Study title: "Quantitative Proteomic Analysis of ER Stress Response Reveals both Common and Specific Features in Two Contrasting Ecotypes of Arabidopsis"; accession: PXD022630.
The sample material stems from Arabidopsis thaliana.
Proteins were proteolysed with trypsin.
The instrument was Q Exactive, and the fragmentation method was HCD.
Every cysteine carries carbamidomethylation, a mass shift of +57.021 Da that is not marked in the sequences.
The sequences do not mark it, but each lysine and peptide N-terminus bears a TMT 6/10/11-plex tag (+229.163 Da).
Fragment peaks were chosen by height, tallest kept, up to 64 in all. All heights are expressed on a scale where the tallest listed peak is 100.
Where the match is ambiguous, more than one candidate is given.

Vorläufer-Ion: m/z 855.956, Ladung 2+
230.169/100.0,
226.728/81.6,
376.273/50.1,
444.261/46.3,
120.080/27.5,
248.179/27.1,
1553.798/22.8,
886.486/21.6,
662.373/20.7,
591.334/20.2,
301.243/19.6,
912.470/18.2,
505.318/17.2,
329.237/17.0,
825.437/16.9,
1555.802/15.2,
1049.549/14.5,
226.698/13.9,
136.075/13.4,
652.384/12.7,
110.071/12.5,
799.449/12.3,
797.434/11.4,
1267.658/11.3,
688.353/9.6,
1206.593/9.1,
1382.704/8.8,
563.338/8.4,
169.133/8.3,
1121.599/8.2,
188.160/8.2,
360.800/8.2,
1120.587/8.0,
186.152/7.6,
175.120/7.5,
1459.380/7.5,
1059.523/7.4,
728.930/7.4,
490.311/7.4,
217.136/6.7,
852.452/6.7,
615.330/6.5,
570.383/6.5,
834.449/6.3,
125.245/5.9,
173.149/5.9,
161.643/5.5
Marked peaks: {"376.273": "y1 +K", "505.318": "y2 +E", "652.384": "y3 +F", "799.449": "y4 +F", "886.486": "y5 +S", "1049.549": "y6 +Y", "1120.587": "y7 +A", "1267.658": "y8 +F", "1382.704": "y9 +D", "329.237": "b1 +V", "444.261": "b2 +D", "591.334": "b3 +F", "662.373": "b4 +A", "825.437": "b5 +Y", "912.470": "b6 +S", "1059.523": "b7 +F", "1206.593": "b8 +F", "301.243": "a1", "563.338": "a3", "797.434": "a5", "120.080": "imm(F)", "136.075": "imm(Y)", "230.169": "cleaved tag", "1121.599": "y7 13C"}
Peptide call: VDFAYSFFEK - 0.99
Bond coverage: 9 of 9
Measured neutral mass: 1709.897 Da
Order not shown by the fragments: none